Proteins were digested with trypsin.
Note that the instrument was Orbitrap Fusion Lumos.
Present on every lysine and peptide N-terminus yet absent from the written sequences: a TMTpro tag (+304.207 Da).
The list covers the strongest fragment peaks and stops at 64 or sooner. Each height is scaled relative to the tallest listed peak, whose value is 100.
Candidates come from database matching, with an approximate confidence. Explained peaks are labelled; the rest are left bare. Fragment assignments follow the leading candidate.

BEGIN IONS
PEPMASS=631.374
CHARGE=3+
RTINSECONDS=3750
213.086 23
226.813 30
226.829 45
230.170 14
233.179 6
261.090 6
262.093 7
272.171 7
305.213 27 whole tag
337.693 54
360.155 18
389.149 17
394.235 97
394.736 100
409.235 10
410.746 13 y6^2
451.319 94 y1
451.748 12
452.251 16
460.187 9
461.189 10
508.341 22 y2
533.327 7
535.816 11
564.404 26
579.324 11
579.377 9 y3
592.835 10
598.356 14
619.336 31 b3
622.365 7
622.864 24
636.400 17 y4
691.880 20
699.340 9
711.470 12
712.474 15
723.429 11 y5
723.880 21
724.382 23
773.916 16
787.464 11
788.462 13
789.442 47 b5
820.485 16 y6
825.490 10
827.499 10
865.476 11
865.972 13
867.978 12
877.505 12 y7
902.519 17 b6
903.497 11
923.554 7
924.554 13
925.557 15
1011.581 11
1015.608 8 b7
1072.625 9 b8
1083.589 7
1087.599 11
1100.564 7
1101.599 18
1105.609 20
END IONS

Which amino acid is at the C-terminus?
K (lysine).

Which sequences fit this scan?
GEQVAILGPSGAGK
Probability: 99%

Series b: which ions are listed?
b3, b5, b6, b7 and b8.

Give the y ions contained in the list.
y1, y2, y3, y4, y5, y6 and y7.

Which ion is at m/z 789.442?
You are looking at b5 at m/z 789.442, which corresponds to the first 5 residues (GEQVA), charge 1+.

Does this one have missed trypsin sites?
There are none.